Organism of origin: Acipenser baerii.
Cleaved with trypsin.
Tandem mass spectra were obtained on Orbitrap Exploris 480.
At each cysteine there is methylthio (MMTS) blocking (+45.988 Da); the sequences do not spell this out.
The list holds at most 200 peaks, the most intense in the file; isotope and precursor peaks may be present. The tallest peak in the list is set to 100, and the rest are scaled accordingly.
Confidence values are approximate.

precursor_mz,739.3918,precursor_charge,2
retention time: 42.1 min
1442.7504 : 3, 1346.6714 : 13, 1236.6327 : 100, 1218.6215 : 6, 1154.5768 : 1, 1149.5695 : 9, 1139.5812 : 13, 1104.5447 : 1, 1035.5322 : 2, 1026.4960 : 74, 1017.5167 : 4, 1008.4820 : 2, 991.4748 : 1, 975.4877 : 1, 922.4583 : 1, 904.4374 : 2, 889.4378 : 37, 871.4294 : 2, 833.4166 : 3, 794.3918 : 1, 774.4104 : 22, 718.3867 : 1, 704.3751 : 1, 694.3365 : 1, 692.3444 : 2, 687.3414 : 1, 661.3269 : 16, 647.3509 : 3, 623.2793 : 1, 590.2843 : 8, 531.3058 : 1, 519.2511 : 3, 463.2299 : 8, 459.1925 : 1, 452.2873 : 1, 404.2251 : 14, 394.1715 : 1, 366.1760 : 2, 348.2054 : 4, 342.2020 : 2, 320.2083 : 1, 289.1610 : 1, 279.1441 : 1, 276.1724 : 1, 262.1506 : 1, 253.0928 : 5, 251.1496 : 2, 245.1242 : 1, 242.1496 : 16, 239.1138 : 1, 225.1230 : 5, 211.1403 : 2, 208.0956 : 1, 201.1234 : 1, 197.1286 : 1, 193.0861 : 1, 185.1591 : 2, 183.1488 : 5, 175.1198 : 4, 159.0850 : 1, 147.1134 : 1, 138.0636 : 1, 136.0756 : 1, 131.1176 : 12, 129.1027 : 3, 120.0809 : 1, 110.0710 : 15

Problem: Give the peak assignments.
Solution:
y1 +R	175.1198
y2 +S	262.1506
y4 +AA	404.2251
y5 +D	519.2511
y6 +A	590.2843
y7 +A	661.3269
y8 +L	774.4104
y9 +D	889.4378
y10 +H	1026.4960
y11 +L	1139.5812
y12 +P	1236.6327
b2 +LQ	242.1496
b4 +PL	452.2873
b6 +HD	704.3751
y2-17	245.1242
y9-18	871.4294
y10-18	1008.4820
y12-18	1218.6215
y13-18	1346.6714
b2-17	225.1230
b6-17	687.3414
int(LH)	251.1496
int(HD)	253.0928
int(PLH)	348.2054
int(LHD)	366.1760
int(PLHD)	463.2299
int(PLHDLA)	647.3509
immonium H	110.0710

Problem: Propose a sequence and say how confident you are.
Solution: LQPLHDLAADAASR [99%]

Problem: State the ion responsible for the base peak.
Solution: The ion y12 accounts for m/z 1236.6327: the last 12 residues (PLHDLAADAASR), charge 1+.

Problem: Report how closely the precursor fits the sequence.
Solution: +0.4 ppm, based on a calculated m/z of 739.3915.

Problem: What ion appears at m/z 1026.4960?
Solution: Peak m/z 1026.4960 -> y10: the last 10 residues (HDLAADAASR), charge 1+.